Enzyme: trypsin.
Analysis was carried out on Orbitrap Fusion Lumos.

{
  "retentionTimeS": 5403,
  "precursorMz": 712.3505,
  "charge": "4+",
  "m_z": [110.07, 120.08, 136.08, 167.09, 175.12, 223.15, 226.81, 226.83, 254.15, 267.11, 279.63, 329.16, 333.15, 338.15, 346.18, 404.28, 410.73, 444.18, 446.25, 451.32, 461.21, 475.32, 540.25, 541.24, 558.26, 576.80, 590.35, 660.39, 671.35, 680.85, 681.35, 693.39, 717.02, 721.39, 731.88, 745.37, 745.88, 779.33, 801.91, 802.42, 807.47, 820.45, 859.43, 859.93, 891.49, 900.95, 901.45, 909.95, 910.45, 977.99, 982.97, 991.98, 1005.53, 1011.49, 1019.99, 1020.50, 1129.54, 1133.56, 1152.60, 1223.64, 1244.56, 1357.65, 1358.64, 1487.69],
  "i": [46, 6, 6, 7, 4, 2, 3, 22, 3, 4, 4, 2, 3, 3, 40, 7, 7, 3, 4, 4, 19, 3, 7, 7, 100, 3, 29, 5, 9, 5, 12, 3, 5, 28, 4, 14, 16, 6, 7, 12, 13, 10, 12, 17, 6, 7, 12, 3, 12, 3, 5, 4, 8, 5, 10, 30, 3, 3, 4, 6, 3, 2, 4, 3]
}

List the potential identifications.
[+304.2071]-VADMVANFAHEIDTYGHIPN[+0.9840]GNR
ID confidence: 99%

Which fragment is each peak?
558.26 [y5] | 110.07 [immonium H] | 346.18 [y3] | 590.35 [b3] | 721.39 [b4] | 461.21 [y4] | 859.93 [b13++ isotope] | 745.88 [b11++ isotope] | 745.37 [b11++] | 802.42 [b12++ isotope] | 901.45 [b14-H2O++ isotope] | 859.43 [b13++] | 1019.99 [b16++] | 820.45 [b5] | 671.35 [y6] | 1005.53 [b7] | 541.24 [y5-NH3] | 801.91 [b12++] | 404.28 [b1] | 900.95 [b14-H2O++] | 120.08 [immonium F] | 1223.64 [b9] | 891.49 [b6] | 136.08 [immonium Y] | 1011.49 [b16-NH3++] | 680.85 [b10++] | 982.97 [b15-NH3++] | 267.11 [int. HE] | 175.12 [y1] | 279.63 [y5++] | 1152.60 [b8] | 1358.64 [y12 isotope] | 909.95 [b14++] | 333.15 [int. ANF] | 338.15 [int. AHE] | 475.32 [b2] | 1244.56 [y11] | 444.18 [y4-NH3] | 693.39 [a4] | 1129.54 [y10] | 1357.65 [y12] | 329.16 [y3-NH3]

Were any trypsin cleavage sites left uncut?
No site was missed.

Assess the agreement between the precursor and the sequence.
A theoretical m/z of 712.3517 puts the error at -1.7 ppm.